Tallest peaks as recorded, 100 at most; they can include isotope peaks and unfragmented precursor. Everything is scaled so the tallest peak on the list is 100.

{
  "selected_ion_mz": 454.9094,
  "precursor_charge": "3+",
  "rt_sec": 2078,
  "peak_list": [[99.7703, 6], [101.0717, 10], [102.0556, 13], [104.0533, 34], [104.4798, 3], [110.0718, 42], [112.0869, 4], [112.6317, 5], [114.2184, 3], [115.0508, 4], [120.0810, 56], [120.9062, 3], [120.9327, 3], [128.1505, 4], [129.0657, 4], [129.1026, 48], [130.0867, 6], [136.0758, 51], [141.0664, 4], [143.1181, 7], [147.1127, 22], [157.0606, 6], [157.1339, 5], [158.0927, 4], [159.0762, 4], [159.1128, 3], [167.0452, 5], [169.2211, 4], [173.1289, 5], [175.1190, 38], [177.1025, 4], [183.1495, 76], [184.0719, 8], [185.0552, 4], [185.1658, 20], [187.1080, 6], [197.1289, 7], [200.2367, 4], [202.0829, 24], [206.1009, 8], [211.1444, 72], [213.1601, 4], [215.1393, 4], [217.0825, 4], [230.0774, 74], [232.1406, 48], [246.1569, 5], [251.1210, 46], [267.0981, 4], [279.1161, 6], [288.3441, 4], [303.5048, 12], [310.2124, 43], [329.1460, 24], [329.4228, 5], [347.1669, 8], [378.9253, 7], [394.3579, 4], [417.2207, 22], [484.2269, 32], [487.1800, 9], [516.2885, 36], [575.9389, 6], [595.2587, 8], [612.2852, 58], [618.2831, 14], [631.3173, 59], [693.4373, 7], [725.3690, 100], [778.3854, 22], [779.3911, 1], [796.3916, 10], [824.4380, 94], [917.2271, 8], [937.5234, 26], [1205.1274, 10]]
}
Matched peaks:
175.1190,y1 +R
232.1406,y2 +G
347.1669,y3 +N(deam)
484.2269,y4 +H
612.2852,y5 +Q
725.3690,y6 +I
824.4380,y7 +V
937.5234,y8 +L
230.0774,b2 +ND
329.1460,b3 +V
158.0927,y1-NH3
595.2587,y5-NH3
202.0829,a2
310.2124,int VPL
101.0717,immonium Q
110.0718,immonium H
112.0869,immonium R-NH3
Best hit: NDVPLVIQHN(deam)GR
Conf.: very high, 99%
Precursor mass error: +0.9 ppm
Matched intensity: 44%
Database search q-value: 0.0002
Protein's organism: Schistosoma mansoni
Precursor neutral mass: 1361.706 Da

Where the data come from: Source species: Schistosoma mansoni. Sample details: material: esophageal fragment; time: adult, 45 days after mouse infection. The proteins were cleaved with trypsin.